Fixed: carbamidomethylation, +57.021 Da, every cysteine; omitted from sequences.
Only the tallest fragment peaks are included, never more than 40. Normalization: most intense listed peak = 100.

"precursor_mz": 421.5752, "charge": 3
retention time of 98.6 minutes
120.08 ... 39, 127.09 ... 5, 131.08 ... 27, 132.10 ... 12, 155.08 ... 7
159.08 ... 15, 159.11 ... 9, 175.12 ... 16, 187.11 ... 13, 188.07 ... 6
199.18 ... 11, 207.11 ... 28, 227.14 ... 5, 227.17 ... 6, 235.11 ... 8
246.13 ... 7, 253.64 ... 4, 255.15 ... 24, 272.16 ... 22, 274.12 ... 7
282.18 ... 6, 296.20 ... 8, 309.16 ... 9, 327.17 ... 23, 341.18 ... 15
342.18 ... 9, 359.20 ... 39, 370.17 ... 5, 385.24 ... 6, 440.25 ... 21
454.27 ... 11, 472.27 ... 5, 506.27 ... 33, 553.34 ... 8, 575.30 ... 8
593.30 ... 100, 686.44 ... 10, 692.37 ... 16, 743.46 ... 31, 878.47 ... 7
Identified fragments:
y1: 175.12
y3: 359.20
y4: 506.27
y4(2+): 253.64
y5: 593.30
y6: 692.37
y8: 878.47
b2: 159.08
b3: 272.16
b4: 385.24
y2-17: 255.15
y3-17: 342.18
y5-18: 575.30
b5-18: 454.27
b6-18: 553.34
a2: 131.08
internal SV-28: 159.11
internal SV: 187.11
internal IL-28: 199.18
internal SF-28: 207.11
internal IL: 227.17
internal SF: 235.11
imm F: 120.08
Leading candidate: SAILSVVSFSPR 0.99
Monoisotopic mass: 1261.7030 Da | Precursor error: +0.6 ppm | Share of listed intensity explained: 72% | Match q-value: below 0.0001 | Organism: Nematostella vectensis | Precursor neutral mass: 1261.704 Da

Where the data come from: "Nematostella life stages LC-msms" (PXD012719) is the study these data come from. Origin (species): Nematostella vectensis. The digestion used trypsin. Run on Q Exactive, fragmented with HCD.